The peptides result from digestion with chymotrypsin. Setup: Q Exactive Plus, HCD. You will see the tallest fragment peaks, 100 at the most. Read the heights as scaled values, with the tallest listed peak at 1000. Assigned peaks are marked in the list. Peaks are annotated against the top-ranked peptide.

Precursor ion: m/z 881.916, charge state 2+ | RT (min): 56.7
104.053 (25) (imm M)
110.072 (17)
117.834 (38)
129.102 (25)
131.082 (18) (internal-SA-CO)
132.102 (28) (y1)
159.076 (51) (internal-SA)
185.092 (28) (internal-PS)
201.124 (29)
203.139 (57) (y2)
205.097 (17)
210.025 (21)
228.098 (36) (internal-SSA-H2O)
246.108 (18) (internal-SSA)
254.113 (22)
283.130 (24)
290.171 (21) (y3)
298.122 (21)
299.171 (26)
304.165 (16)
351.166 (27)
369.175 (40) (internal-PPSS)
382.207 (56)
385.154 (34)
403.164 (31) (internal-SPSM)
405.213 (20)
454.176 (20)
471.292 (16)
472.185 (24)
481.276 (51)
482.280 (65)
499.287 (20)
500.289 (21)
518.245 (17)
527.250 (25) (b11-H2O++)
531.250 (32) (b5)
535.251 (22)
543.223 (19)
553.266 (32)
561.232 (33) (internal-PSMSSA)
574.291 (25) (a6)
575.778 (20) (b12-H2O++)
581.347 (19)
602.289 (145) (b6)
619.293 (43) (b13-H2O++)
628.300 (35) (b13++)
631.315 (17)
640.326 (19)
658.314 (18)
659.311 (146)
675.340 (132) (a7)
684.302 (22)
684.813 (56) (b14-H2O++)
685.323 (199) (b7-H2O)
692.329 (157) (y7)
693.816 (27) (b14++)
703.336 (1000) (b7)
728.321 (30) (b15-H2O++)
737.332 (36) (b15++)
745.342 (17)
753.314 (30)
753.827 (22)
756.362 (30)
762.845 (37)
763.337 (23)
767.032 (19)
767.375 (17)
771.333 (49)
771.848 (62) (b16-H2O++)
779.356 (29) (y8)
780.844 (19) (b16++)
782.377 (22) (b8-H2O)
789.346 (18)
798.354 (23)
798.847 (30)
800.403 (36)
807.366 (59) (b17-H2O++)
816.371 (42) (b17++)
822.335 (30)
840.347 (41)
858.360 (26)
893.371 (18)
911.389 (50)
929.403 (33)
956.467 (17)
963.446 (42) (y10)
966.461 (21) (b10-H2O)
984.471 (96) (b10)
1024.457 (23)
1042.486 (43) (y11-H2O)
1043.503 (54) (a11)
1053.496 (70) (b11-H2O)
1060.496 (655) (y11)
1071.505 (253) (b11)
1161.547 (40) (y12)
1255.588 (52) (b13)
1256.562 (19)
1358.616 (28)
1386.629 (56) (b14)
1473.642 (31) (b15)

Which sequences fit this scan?
SRDATATPPSSPSMSSAL
Confidence: very strong
Alternatives: nothing close

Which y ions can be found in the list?
y1, y2, y3, y7, y8, y10, y11 and y12.

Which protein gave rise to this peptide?
Phosphofurin acidic cluster sorting protein 1 (PACS1, Q6VY07), residues 789 to 806.